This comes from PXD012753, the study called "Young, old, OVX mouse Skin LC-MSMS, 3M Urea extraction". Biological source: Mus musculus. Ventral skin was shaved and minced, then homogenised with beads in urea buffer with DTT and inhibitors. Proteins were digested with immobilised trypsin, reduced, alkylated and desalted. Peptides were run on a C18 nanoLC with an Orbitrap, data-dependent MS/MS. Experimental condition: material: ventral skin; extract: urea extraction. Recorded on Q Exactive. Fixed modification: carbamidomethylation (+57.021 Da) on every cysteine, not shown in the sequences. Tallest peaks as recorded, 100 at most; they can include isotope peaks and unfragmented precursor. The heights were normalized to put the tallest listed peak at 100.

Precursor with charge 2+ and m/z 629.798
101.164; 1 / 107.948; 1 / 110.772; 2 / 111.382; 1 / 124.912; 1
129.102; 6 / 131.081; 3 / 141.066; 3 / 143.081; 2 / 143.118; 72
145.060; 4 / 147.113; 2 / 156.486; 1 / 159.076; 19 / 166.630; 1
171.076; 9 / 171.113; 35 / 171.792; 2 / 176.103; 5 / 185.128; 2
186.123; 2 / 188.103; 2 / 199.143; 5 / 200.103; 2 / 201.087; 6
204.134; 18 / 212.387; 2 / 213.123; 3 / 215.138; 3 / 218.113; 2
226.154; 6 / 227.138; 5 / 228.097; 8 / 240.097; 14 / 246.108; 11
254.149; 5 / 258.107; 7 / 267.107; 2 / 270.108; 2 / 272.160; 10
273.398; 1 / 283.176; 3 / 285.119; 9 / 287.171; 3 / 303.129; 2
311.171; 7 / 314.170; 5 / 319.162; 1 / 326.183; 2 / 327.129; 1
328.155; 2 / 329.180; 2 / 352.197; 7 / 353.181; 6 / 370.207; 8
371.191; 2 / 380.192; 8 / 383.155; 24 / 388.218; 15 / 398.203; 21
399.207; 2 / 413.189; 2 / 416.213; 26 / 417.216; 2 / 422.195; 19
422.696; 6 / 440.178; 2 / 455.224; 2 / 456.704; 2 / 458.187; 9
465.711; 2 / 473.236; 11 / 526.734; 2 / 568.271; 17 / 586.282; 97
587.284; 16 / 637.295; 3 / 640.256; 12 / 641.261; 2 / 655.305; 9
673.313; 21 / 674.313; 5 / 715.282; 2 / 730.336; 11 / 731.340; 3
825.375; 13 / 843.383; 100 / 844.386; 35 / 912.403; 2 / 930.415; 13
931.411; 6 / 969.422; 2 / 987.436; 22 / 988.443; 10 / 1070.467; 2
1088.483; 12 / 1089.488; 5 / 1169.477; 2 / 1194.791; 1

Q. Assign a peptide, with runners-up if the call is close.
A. GLTGSP[Oxidation]GSP[Oxidation]GPDGK (confidence 95%)

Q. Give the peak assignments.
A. 129.102: y1-H2O, 131.081: int TG-CO, 141.066: int TG-H2O, 143.081: int P[Oxidation]G-CO, 143.118: a2, 145.060: int GS, 147.113: y1, 159.076: int TG, 171.076: int P[Oxidation]G, 171.113: b2, 186.123: y2-H2O, 201.087: int SP[Oxidation], 204.134: y2, 215.138: int LT, 228.097: int TGS-H2O, 240.097: int GSP[Oxidation]-H2O, 246.108: int TGS, 254.149: b3-H2O, 258.107: int GSP[Oxidation], 270.108: int GPD, 272.160: b3, 311.171: b4-H2O, 319.162: y3, 327.129: int GPDG, 328.155: y7-H2O(2+), 329.180: b4, 383.155: int P[Oxidation]GPD, 388.218: a5, 398.203: b5-H2O, 399.207: b5-H2O 13C, 413.189: y9-H2O(2+), 416.213: b5, 417.216: b5 13C, 422.195: y9(2+), 422.696: y9(2+) 13C, 440.178: int P[Oxidation]GPDG, 455.224: y5-H2O, 456.704: y10-H2O(2+), 465.711: y10(2+), 473.236: y5, 568.271: b7-H2O, 586.282: b7, 587.284: b7 13C, 655.305: b8-H2O, 673.313: b8, 674.313: b8 13C, 730.336: y8, 731.340: y8 13C, 825.375: b10-H2O, 843.383: b10, 844.386: b10 13C, 912.403: y10-H2O, 930.415: y10, 931.411: y10 13C, 969.422: y11-H2O, 987.436: y11, 988.443: y11 13C, 1070.467: y12-H2O, 1088.483: y12, 1089.488: y12 13C

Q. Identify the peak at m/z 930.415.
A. m/z 930.415 is assigned as y10, that is, the last 10 residues (SPGSPGPDGK), charge 1+.

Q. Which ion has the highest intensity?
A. The peak at m/z 843.383 is assigned to b10, which represents the first 10 residues (GLTGSPGSPG), charge 1+.